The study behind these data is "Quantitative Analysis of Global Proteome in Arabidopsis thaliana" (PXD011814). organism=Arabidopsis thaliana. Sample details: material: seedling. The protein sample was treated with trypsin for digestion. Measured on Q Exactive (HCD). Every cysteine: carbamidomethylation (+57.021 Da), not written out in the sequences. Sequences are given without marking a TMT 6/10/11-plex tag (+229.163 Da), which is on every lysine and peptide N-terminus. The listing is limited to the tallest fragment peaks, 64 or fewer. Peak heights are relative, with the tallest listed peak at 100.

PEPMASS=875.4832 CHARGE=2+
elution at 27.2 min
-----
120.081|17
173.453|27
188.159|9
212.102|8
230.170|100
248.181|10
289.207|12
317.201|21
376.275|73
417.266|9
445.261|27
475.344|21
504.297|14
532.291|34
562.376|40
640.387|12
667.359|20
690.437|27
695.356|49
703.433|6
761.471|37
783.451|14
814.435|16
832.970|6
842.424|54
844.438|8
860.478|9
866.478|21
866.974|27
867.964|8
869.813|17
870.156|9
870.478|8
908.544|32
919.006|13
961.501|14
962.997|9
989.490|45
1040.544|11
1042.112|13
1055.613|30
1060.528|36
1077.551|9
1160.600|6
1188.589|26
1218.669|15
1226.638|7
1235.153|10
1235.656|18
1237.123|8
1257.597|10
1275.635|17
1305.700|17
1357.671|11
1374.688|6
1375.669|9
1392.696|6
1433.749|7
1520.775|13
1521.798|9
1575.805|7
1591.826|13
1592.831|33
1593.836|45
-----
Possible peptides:
1. SQSYFFAQSVK - 0.99
PTMs: only the fixed ones | Formula: C76[13C]8H126N16[15N]2O22 | Calculated mass: 1748.9503 Da | Mass error: +0.9 ppm | Explained intensity: 67% | Bonds covered: 10 of 10 | Residues whose order the peaks leave open: none
Ions assigned: y_1 (376.275) | y_2 (475.344) | y_3 (562.376) | y_4 (690.437) | y_5 (761.471) | y_6 (908.544) | y_7 (1055.613) | y_8 (1218.669) | y_9 (1305.700) | y_10 (1433.749) | b_1 (317.201) | b_2 (445.261) | b_3 (532.291) | b_4 (695.356) | b_5 (842.424) | b_6 (989.490) | b_7 (1060.528) | b_8 (1188.589) | b_10 (1374.688) | b_9-H2O (1257.597) | b_10-NH3 (1357.671) | a_1 (289.207) | a_2 (417.266) | a_3 (504.297) | a_4 (667.359) | a_6 (961.501) | a_8 (1160.600) | prec-H2O++ (866.478) | prec-NH3++ (866.974) | immonium F (120.081) | cleaved tag (230.170)